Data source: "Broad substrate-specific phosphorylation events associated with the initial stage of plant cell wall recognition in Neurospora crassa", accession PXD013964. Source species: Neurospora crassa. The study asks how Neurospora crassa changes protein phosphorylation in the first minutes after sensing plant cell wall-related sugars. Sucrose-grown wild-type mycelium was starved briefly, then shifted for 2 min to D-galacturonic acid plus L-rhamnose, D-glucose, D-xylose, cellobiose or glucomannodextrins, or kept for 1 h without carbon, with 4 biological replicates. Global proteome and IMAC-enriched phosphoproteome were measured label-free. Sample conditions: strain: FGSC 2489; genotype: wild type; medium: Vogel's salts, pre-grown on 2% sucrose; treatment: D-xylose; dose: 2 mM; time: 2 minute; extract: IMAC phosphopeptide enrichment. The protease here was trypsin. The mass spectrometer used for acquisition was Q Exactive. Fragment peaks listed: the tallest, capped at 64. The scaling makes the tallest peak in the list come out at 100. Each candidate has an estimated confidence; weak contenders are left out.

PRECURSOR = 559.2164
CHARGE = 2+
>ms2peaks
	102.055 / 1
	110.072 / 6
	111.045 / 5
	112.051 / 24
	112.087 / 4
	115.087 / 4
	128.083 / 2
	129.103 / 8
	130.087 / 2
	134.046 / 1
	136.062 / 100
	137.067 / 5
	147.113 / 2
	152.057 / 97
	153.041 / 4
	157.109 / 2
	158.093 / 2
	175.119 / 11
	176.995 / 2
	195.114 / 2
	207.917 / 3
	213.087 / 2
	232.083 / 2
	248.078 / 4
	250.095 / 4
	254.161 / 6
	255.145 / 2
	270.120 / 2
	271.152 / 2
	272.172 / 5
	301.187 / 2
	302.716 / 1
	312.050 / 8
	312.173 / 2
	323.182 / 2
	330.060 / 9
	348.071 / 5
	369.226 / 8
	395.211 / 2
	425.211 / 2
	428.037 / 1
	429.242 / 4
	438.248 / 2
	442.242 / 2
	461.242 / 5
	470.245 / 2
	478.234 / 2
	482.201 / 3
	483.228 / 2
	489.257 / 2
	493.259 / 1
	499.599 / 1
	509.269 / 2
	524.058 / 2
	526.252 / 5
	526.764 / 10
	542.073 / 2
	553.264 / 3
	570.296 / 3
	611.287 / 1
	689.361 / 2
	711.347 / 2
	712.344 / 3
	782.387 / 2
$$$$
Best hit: RPS(ph)M(ox)T(ph)PPR (0.90)
PTMs: phosphorylation on S3, oxidation on M4 and phosphorylation on T5
Formula: C39H70N14O18P2S
Calculated mass: 1116.4188 Da
Precursor error: -0.5 ppm
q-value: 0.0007
Protein: RCM-1 (rcm-1, V5INE2)
Position in protein: 716-723
Precursor neutral mass: 1116.418 Da
Stretches of unproven order: R1-P2, S3-T5
Peak annotations: immonium R-NH3 112.087 | y1-H2O 157.109 | y1-NH3 158.093 | y1 175.119 | b2 254.161 | y2-NH3 255.145 | y2 272.172 | b3-H3PO4 323.182 | y3 369.226